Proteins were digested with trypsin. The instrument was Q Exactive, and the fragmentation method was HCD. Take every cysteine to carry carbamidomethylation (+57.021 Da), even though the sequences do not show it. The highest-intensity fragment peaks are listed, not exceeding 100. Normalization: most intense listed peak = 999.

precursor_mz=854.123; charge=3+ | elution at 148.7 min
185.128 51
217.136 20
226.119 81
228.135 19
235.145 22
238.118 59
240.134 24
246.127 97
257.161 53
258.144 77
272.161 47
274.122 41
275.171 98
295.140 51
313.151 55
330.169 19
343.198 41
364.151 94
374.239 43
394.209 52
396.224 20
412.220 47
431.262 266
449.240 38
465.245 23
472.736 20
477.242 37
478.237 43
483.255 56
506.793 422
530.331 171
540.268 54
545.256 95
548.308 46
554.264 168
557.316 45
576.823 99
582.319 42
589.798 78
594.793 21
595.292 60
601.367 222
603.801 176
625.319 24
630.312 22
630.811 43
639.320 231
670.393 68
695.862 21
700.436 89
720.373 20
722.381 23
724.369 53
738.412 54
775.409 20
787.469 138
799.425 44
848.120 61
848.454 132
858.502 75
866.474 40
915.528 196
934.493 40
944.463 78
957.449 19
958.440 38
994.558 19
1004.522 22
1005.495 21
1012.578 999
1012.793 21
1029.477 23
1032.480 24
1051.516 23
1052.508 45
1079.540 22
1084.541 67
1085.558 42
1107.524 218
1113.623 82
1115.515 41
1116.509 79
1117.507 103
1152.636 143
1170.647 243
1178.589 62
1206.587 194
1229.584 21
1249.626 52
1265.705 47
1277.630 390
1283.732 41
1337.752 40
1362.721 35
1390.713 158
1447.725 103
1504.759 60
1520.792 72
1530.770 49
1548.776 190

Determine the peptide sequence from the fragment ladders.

The precursor sits at m/z 854.123 with charge 3+, so the neutral mass is 2559.347 Da.

We read the y series from the C-terminus, starting from water plus a proton (19.018):
y2 275.171: +256.153 = a gap consistent with K + Q
y3 374.239: +99.068 = V
y4 431.262: +57.023 = G
y5 530.331: +99.069 = V
y6 601.367: +71.036 = A
y7 700.436: +99.069 = V
y8 787.469: +87.033 = S
y9 858.502: +71.033 = A
y10 915.528: +57.026 = G
y11 1012.578: +97.050 = P
y12 1113.623: +101.045 = T
y13 1170.647: +57.024 = G
y14 1283.732: +113.085 = L/I
Last y ion to whole peptide (MH+): 1276.62 = a gap, not read here

b series from the N-terminal end, starting value H+ (1.007):
b2 274.122: +273.115 = a gap consistent with C(+57.02) + L/I, or S + W
b? 944.463: +670.341 = a gap, not read here
b? 1107.524: +163.061 = Y
b? 1206.587: +99.063 = V
b? 1277.630: +71.043 = A
b? 1390.713: +113.083 = L/I
b? 1447.725: +57.012 = G
b? 1548.776: +101.051 = T

The steps fix (273.115 Da)(670.341 Da)YVALGTPGASVAVGV(256.153 Da), where a mass stands for residues that they leave open. Each L may be isoleucine.

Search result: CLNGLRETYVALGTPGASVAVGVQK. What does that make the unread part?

C[Carbamidomethyl]L accounts for the 273.115 gap (calc. 273.115).
NGLRET accounts for the 670.341 gap (calc. 670.340).
QK accounts for the 256.153 gap (calc. 256.154).
Its calculated mass is 2559.348 Da, and the precursor gives 2559.347.

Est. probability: 0.99
Fragment ions: 275.171 y2 +QK, 374.239 y3 +V, 431.262 y4 +G, 530.331 y5 +V, 601.367 y6 +A, 700.436 y7 +V, 787.469 y8 +S, 858.502 y9 +A, 915.528 y10 +G, 1012.578 y11 +P, 506.793 y11^2, 1113.623 y12 +T, 557.316 y12^2, 1170.647 y13 +G, 1283.732 y14 +L, 274.122 b2 +CL, 944.463 b8, 472.736 b8^2, 1107.524 b9 +Y, 554.264 b9^2, 1206.587 b10 +V, 603.801 b10^2, 1277.630 b11 +A, 639.320 b11^2, 1390.713 b12 +L, 695.862 b12^2, 1447.725 b13 +G, 724.369 b13^2, 1548.776 b14 +T, 257.161 y2-H2O, 258.144 y2-NH3, 994.558 y11-H2O, 548.308 y12-H2O^2, 1152.636 y13-H2O, 576.823 y13-H2O^2, 1337.752 y15-NH3, 545.256 b9-H2O^2, 594.793 b10-H2O^2, 595.292 b10-NH3^2, 630.312 b11-H2O^2, 630.811 b11-NH3^2, 1530.770 b14-H2O, 1085.558 b22-NH3^2, 246.127 a2, 1362.721 a12, 1520.792 a14, 848.120 p-H2O^3, 848.454 p-NH3^3, 185.128 int AL, 226.119 int PGA, 228.135 int LN, 272.161 int LGT, 313.151 int GTPG, 343.198 int ALGT, 412.220 int PGASV, 483.255 int PGASVA